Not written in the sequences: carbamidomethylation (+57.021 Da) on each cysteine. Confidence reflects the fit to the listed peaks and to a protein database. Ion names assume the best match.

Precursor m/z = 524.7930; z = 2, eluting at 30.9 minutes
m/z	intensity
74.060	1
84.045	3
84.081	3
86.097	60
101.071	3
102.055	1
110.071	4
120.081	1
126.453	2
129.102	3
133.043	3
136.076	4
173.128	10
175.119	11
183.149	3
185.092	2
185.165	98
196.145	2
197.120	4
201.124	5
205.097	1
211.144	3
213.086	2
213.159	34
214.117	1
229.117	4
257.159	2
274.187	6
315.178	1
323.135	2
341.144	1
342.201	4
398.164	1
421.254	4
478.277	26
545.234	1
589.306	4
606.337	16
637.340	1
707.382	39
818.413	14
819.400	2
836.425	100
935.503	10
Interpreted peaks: 175.119 y1 +R | 274.187 y2 +V | 421.254 y3 +F | 478.277 y4 +G | 606.337 y5 +Q | 707.382 y6 +T | 836.425 y7 +E | 213.159 b2 +LV | 342.201 b3 +E | 257.159 y2-NH3 | 589.306 y5-NH3 | 818.413 y7-H2O | 819.400 y7-NH3 | 185.165 a2 | 201.124 int(VE-CO) | 205.097 int(GF) | 229.117 int(VE) | 74.060 T immonium | 84.045 E-H2O immonium | 86.097 L/I immonium | 101.071 Q immonium | 102.055 E immonium | 120.081 F immonium
Top hit: LVETQGFVR 99%
Mods: none
Theoretical neutral mass: 1047.5713 Da
Explained intensity: 88%
Bond coverage: 7 of 8
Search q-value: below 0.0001
Source protein: Kinesin-like protein (SMACR_04781, A0A8S9A8R2)
Protein positions: 610-618

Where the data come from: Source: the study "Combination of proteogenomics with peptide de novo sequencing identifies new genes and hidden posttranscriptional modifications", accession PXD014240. The material is from Sordaria macrospora. Sample conditions: strain: R19027 (wild type); genotype: wild type; genome: PRJNA391581; material: mycelium; time: 7 days; medium: BMM liquid medium; method: trypsin digestion, pH 8. Proteolysis: trypsin.